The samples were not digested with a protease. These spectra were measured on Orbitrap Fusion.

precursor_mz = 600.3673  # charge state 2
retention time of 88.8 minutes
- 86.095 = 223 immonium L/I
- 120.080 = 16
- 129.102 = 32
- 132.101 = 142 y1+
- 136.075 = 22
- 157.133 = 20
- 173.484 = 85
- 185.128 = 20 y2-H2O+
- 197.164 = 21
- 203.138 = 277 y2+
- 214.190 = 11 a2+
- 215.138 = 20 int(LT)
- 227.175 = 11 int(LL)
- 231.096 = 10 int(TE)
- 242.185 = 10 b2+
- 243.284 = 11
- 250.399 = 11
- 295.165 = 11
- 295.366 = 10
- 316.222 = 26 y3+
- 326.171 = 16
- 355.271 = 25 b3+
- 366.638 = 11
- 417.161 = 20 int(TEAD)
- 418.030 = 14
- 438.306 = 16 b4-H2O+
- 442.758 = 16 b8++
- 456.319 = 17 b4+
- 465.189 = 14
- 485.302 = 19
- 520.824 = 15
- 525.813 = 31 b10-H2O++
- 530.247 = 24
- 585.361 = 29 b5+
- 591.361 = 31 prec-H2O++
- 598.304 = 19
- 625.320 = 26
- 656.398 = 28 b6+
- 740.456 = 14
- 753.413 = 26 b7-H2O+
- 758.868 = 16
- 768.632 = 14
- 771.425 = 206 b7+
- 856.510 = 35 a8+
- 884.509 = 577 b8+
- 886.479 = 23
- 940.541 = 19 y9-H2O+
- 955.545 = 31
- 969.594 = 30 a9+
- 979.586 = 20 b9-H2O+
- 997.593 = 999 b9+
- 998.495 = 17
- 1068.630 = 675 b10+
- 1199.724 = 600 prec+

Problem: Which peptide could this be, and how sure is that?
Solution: KLLTEADLIAL, 0.99

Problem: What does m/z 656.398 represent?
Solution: The peak at m/z 656.398 is the ion b6+, which here means the first 6 residues (KLLTEA), charge 1+.

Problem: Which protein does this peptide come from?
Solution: DNA topoisomerase 3-alpha (TOP3A, Q13472), residues 516 to 526.